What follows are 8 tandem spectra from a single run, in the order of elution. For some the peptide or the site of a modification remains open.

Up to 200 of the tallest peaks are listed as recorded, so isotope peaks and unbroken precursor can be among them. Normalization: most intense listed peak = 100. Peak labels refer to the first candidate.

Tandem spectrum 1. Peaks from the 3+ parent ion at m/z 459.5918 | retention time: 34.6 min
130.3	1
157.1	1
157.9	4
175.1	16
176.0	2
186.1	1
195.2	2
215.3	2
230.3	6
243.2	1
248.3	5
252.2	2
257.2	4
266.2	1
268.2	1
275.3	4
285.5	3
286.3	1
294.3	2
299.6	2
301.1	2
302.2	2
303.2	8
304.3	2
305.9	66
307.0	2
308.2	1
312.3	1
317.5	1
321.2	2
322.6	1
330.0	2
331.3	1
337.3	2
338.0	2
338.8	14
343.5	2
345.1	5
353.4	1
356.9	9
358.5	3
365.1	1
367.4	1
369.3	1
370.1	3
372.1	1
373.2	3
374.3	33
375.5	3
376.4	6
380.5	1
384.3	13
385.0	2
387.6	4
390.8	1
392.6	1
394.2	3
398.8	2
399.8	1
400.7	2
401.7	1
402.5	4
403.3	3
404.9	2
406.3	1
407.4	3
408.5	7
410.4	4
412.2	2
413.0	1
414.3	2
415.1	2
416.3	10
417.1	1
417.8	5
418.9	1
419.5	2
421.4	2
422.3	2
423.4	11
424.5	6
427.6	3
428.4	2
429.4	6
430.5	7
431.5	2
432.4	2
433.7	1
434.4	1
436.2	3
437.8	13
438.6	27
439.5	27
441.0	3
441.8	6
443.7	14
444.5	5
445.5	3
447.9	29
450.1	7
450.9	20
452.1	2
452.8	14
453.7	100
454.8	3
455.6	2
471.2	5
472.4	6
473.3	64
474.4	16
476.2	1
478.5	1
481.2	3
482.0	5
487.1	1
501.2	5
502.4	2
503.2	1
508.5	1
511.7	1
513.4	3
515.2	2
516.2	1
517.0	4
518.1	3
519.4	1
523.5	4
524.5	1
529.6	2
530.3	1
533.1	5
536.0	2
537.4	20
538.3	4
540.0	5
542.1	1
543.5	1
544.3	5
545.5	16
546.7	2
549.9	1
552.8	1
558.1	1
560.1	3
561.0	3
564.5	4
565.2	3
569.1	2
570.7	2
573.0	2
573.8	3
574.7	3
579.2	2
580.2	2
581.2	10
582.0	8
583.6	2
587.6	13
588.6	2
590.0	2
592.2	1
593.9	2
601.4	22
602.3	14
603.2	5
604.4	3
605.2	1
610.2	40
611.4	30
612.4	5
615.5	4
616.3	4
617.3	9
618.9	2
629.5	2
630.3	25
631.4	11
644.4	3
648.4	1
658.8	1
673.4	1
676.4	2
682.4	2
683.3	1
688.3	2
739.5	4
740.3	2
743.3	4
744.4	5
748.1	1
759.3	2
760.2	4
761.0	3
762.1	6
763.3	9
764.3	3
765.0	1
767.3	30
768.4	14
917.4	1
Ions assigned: 175.1 is y1+, 305.9 is y6++, 374.3 is y7++, 384.3 is b5++, 416.3 is y4+, 417.1 is y4+ 13C, 438.6 is y8++, 443.7 is b6-H2O++, 452.8 is b6++, 453.7 is precursor-H2O+++, 473.3 is y5+ or a3+, 545.5 is b9++, 610.2 is y6+, 630.3 is b4+, 631.4 is b4+ 13C, 767.3 is b5+, 768.4 is b5+ 13C
Interpretation: [TMT6plex]-LASEHHGAGLR
P(correct): 0.98
Not ruled out: none found

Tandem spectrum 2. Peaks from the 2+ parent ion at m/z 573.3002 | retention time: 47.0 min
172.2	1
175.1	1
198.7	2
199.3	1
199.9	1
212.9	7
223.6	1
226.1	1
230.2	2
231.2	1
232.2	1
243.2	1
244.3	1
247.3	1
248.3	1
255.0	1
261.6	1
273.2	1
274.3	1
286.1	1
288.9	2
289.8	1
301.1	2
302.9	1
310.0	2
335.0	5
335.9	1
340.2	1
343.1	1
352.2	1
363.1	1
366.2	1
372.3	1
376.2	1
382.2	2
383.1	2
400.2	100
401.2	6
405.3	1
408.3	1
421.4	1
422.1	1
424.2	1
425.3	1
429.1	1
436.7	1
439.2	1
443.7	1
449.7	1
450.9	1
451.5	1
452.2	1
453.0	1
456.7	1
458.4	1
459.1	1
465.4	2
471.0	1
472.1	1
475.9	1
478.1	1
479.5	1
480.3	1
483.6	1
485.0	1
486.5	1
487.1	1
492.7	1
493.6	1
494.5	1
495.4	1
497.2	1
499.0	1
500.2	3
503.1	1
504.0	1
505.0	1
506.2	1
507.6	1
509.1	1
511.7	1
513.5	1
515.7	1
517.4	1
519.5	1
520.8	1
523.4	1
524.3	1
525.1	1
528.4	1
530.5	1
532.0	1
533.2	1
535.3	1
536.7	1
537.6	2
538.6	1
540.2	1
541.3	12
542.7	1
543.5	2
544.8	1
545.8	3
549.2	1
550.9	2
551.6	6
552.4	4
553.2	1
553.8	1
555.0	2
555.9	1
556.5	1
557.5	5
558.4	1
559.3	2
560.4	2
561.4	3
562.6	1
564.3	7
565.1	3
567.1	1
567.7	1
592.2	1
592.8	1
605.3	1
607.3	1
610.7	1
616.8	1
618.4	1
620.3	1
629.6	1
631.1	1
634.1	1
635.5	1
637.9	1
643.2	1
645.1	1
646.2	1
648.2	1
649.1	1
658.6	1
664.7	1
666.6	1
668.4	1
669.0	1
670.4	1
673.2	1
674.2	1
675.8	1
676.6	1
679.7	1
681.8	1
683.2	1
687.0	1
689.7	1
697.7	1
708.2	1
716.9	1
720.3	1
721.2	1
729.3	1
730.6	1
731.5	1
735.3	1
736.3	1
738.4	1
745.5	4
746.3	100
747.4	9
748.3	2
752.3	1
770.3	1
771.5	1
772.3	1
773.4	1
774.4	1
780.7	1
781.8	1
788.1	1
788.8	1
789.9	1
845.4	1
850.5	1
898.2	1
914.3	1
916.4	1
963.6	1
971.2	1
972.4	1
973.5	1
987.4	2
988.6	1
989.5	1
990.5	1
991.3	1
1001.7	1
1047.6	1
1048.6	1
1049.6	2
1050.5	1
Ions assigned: 301.1 is b1+, 382.2 is y4-H2O+, 400.2 is y4+, 401.2 is y4+ 13C, 500.2 is b3+, 564.3 is precursor-H2O++, 746.3 is b5+, 747.4 is b5+ 13C
Interpretation: [TMT6plex]-AAQMDPAGR
P(correct): 0.65
Not ruled out: none found

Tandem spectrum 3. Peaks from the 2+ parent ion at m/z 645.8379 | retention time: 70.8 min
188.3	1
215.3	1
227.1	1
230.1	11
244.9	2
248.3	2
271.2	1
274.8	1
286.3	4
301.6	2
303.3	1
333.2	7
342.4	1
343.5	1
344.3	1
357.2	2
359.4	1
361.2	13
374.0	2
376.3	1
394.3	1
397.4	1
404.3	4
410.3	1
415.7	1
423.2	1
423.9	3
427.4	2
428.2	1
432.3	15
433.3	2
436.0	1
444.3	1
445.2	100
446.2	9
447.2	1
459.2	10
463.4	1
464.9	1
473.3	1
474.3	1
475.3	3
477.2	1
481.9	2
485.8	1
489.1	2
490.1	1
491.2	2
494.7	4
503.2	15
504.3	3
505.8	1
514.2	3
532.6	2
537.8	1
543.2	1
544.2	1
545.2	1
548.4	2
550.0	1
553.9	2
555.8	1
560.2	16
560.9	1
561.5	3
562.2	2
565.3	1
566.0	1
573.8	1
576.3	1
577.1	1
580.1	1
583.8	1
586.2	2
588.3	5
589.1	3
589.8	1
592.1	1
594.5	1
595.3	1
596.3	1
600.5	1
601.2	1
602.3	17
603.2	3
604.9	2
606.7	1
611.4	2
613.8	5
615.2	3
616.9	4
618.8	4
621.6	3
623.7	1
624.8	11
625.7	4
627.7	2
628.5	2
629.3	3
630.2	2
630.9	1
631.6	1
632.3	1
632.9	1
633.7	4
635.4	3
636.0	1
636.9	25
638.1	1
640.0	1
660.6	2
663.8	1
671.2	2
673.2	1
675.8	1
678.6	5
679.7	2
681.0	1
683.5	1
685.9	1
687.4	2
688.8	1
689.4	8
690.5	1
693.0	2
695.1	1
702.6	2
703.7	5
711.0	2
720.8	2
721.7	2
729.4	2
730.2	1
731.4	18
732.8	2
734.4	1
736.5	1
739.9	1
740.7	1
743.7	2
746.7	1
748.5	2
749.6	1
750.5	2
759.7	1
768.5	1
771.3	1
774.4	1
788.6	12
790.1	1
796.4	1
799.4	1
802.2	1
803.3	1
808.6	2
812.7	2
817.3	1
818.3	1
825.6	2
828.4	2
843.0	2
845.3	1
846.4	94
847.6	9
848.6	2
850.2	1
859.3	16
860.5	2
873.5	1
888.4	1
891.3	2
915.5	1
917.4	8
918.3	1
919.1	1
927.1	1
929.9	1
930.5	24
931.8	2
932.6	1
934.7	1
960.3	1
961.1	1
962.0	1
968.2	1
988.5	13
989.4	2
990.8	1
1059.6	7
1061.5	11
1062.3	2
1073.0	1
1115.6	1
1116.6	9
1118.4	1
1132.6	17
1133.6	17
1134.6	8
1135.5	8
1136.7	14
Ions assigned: no ion series assigned
Interpretation: unassigned

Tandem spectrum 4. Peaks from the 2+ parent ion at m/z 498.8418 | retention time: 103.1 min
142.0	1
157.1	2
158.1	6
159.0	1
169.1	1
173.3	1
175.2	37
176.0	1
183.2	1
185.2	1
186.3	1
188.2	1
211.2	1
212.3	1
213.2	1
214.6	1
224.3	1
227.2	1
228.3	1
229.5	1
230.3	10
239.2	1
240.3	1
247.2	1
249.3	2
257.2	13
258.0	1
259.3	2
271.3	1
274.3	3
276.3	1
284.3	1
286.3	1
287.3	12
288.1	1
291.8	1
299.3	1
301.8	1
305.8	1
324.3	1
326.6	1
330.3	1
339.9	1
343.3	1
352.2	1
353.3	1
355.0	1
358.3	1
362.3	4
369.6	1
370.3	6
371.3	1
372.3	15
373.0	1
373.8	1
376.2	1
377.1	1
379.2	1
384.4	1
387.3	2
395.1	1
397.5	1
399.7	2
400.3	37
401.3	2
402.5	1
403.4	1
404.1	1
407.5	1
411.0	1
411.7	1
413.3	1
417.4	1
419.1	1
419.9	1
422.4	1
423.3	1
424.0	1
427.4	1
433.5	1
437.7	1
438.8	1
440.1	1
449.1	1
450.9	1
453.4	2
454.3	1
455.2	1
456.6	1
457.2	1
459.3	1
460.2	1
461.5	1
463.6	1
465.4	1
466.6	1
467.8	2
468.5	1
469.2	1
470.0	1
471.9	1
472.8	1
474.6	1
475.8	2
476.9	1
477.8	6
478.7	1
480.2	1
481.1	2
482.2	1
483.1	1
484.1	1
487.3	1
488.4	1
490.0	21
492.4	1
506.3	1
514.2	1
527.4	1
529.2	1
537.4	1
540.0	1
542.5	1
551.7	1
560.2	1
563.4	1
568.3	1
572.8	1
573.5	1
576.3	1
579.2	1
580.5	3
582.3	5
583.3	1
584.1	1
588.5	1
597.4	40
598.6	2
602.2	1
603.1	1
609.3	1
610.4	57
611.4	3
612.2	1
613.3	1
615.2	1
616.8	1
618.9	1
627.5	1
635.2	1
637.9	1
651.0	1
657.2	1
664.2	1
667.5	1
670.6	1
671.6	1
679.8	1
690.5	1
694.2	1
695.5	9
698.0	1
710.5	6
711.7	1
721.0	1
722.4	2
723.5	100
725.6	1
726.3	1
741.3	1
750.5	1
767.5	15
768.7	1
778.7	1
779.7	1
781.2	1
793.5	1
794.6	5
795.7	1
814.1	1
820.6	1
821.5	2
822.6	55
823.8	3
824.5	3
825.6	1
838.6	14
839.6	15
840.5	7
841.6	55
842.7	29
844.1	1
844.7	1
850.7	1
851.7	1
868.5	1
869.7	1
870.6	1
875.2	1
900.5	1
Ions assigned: 158.1 is y1-NH3+, 175.2 is y1+, 257.2 is y2-NH3+, 259.3 is a1+, 274.3 is y2+, 287.3 is b1+, 370.3 is y3-NH3+, 371.3 is y3-NH3+ 13C, 372.3 is a2+, 387.3 is y3+, 400.3 is b2+, 401.3 is b2+ 13C, 490.0 is precursor-H2O++, 580.5 is y5-NH3+, 597.4 is y5+, 598.6 is y5+ 13C, 610.4 is b4+, 611.4 is b4+ 13C, 695.5 is a5+, 710.5 is y6+, 711.7 is y6+ 13C, 723.5 is b5+, 794.6 is a6+, 822.6 is b6+
Interpretation: [TMT6plex]-GLPLLVR
P(correct): 0.80
Not ruled out: none found

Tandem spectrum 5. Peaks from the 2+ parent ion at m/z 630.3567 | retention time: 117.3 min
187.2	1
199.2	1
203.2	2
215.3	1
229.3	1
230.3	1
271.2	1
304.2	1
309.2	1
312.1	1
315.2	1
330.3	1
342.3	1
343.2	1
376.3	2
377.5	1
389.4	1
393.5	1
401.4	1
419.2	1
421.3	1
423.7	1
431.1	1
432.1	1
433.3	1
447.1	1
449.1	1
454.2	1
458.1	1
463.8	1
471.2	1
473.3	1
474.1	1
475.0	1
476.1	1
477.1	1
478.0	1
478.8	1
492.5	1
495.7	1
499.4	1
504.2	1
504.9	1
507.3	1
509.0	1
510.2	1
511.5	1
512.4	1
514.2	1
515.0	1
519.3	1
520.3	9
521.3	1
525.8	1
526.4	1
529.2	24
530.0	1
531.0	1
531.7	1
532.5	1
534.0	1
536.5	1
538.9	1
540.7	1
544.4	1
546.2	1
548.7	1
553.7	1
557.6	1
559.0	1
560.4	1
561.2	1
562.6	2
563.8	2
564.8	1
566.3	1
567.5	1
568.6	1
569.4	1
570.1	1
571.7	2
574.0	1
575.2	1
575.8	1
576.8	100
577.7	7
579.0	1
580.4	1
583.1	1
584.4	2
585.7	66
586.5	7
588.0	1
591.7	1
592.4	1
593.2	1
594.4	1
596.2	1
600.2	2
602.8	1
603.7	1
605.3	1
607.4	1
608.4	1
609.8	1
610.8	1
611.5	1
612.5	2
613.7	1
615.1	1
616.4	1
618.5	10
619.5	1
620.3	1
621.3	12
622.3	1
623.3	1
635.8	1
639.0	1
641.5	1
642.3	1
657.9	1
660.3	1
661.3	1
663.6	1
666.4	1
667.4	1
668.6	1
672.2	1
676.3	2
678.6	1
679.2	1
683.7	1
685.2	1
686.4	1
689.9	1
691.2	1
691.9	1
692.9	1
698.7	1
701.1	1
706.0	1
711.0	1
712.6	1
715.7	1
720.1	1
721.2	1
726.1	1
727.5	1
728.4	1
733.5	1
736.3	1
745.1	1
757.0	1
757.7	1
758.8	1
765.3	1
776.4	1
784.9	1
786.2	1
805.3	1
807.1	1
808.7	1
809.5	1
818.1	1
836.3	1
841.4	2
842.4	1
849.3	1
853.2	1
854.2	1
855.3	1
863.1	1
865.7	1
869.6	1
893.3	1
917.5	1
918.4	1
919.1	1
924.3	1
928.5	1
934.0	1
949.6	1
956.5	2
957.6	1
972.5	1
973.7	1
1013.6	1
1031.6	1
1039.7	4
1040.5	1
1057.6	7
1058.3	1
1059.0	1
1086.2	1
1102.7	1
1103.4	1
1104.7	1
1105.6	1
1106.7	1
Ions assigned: 621.3 is precursor-H2O++, 1039.7 is b7-H2O+, 1040.5 is b7-H2O+ 13C, 1057.6 is b7+
Interpretation: [TMT6plex]-IQEQLDTLA
P(correct): 0.90
Not ruled out: none found

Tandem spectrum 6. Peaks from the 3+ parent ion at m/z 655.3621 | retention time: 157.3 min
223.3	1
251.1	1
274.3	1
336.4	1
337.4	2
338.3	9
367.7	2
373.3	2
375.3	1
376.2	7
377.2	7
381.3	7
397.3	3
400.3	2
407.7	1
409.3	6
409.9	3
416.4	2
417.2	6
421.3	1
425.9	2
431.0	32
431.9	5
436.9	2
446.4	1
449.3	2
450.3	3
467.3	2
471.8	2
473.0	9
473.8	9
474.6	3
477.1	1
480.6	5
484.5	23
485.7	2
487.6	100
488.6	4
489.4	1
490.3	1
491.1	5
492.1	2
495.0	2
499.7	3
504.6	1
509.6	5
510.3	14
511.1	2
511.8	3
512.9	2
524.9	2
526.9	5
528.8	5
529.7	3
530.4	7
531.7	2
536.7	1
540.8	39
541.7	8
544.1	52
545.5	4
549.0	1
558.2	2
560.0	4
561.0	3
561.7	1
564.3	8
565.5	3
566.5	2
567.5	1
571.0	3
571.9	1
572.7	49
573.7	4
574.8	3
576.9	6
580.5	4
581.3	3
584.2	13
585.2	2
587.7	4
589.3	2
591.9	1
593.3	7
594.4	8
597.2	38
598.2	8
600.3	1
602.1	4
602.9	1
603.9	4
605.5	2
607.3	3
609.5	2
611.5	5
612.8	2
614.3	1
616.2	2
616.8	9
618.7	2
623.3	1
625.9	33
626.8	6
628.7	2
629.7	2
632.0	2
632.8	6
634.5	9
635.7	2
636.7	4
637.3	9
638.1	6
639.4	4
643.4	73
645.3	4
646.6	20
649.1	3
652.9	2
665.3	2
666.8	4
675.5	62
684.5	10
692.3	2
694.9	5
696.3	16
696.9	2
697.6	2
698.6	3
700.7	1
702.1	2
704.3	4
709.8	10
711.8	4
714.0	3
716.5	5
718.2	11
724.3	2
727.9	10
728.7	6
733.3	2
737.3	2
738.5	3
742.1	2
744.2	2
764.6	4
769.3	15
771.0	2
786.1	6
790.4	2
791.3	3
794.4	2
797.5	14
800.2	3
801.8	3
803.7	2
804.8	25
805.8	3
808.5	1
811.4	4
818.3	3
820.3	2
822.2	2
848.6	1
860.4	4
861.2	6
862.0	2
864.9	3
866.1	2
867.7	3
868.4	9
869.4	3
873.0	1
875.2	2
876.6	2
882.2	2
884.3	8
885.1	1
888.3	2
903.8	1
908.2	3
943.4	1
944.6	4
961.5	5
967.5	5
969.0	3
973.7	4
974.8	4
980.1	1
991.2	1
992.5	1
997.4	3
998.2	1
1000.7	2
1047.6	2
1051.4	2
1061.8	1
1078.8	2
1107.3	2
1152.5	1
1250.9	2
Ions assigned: 338.3 is y2+, 377.2 is b1+, 409.3 is y3+, 484.5 is b7++, 510.3 is y4+, 540.8 is b8++, 584.2 is b9++, 597.2 is y5+, 598.2 is y5+ 13C, 625.9 is b10-H2O++, 675.5 is b11-H2O++, 684.5 is b11++, 696.3 is y6+, 727.9 is b12++, 797.5 is y7+, 804.8 is b14-H2O++, 811.4 is b5+, 868.4 is b6+, 869.4 is b6+ 13C, 967.5 is b7+
Interpretation: [TMT6plex]-FSLFSGVISTVSTAYR
P(correct): 0.90
Not ruled out: none found

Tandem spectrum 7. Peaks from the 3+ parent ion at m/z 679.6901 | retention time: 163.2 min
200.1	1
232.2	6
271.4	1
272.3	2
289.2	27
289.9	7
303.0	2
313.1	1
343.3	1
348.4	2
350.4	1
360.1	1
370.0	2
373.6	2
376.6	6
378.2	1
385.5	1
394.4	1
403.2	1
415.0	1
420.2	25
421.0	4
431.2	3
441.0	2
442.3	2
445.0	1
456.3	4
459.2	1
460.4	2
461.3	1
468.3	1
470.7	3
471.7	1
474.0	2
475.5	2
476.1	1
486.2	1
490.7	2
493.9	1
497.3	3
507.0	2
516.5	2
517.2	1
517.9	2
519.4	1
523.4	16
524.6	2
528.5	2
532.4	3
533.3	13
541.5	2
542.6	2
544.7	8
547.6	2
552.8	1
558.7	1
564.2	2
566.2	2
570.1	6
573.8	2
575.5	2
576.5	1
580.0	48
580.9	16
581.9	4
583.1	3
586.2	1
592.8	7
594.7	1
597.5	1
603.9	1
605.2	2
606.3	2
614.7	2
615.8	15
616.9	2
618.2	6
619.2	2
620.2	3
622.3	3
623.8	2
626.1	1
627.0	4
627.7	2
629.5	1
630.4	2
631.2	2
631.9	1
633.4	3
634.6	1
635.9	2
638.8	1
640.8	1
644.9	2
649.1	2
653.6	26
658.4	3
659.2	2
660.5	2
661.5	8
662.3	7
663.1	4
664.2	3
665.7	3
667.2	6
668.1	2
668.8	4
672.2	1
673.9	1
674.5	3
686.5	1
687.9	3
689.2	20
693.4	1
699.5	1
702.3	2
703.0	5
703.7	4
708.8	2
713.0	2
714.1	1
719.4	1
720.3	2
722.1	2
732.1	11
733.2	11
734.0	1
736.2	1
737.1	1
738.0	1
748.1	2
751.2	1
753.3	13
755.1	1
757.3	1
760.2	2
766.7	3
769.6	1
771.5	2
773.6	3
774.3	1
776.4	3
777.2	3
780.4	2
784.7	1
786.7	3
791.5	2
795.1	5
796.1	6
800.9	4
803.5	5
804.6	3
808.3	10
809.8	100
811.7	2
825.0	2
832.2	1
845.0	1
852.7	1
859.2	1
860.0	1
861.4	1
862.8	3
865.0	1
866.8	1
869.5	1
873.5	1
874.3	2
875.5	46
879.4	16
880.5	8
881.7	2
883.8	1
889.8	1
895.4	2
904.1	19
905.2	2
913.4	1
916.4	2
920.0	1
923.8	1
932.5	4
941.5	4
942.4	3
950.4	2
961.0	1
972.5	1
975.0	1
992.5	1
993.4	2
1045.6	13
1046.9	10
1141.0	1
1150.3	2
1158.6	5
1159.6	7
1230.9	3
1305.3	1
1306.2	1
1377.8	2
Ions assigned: 232.2 is y2+, 289.2 is y3+, 420.2 is y4+, 442.3 is b2+, 523.4 is b7++, 533.3 is y5+, 580.0 is b8++, 653.6 is b9++, 658.4 is b4+, 661.5 is y6+, 689.2 is b10++, 753.3 is b11++, 809.8 is b12++, 879.4 is y8+, 880.5 is y8+ 13C, 1045.6 is b7+, 1158.6 is b8+
Interpretation: [TMT6plex]-LVSEEEEIFAQIMGGR
P(correct): 0.90
Not ruled out: none found

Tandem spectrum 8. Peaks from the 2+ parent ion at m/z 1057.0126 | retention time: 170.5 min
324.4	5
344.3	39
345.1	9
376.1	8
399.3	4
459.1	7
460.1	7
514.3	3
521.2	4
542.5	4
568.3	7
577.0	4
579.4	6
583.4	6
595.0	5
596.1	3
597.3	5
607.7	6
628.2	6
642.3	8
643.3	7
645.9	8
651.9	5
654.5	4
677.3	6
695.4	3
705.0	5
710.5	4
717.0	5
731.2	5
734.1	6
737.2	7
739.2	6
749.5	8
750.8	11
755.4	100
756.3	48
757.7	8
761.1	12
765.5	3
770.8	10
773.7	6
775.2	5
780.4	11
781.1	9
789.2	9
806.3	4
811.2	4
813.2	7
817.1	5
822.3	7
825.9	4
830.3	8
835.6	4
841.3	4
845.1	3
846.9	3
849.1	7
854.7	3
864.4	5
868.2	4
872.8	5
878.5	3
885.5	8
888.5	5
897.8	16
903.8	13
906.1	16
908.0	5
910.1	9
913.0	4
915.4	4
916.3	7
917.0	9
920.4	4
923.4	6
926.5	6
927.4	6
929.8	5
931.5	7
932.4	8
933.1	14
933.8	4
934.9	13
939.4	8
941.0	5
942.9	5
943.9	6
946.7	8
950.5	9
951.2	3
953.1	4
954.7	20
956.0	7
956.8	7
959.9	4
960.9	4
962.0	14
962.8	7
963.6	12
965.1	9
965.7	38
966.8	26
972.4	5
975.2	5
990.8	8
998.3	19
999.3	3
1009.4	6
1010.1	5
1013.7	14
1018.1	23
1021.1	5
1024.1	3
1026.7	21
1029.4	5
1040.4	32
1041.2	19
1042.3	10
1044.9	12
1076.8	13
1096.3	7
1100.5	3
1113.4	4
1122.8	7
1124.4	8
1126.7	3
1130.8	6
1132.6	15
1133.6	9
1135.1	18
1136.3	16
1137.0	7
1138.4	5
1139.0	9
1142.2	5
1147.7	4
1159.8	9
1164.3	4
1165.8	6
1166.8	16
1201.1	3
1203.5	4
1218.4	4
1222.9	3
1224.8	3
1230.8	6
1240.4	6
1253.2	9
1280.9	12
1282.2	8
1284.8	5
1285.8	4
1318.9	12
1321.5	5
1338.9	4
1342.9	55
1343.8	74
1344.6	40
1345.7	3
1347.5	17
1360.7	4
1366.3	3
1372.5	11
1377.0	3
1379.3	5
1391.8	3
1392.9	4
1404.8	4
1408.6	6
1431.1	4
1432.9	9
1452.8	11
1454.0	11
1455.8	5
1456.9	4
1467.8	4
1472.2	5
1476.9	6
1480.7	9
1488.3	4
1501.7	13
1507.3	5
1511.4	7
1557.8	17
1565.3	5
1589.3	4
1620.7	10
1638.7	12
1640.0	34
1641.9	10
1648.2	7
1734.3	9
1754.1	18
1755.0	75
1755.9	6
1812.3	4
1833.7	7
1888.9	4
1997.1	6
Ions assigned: no ion series assigned
Interpretation: none found

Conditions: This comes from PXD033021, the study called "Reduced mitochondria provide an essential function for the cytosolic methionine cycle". The material is from Paratrimastix pyriformis. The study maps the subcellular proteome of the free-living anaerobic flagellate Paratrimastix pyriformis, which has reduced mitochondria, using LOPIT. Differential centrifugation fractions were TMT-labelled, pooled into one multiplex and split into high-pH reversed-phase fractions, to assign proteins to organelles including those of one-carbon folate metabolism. Sample details: material: cells; tmt channels: differential centrifugation subcellular fractions (LOPIT). Digestion enzyme: trypsin. For these measurements the instrument was Orbitrap Fusion and fragmentation was done by CID. Low-resolution MS/MS; allow 0.5 m/z on fragment masses.